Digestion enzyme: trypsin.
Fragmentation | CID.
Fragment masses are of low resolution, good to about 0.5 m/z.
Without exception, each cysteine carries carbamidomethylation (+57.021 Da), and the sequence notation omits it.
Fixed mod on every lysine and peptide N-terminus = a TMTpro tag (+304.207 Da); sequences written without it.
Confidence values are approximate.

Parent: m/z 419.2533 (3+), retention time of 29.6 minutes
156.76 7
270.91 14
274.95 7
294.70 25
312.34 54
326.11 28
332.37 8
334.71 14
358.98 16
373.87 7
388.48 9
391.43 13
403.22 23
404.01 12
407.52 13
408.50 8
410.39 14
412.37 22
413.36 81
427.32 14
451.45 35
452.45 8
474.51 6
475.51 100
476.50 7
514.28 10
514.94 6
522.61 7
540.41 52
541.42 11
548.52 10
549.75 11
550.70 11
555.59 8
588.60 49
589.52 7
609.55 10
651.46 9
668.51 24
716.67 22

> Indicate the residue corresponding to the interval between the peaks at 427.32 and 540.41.
The residue mass of leucine or isoleucine (L/I) is 113.08, which matches the gap of 113.09.

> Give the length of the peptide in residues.
8 residues long.

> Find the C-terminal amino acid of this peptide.
Arginine [R].

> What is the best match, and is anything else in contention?
GLLQLDHR (very strong, 99%)

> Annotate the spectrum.
* 156.76 = y2 2+
* 270.91 = y4 2+
* 312.34 = y2
* 334.71 = y5 2+
* 358.98 = b4 2+
* 391.43 = y6 2+
* 413.36 = parent-H2O 3+
* 427.32 = y3
* 475.51 = b2
* 476.50 = b2 isotope
* 540.41 = y4
* 588.60 = b3
* 589.52 = b3 isotope
* 651.46 = y5-NH3
* 668.51 = y5
* 716.67 = b4

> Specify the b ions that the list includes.
b2, b3 and b4.

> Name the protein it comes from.
Radical S-adenosyl methionine domain-containing protein 1, mitochondrial (RSAD1, Q9HA92), residues 397 to 404.

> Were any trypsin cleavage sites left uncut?
No missed cleavages.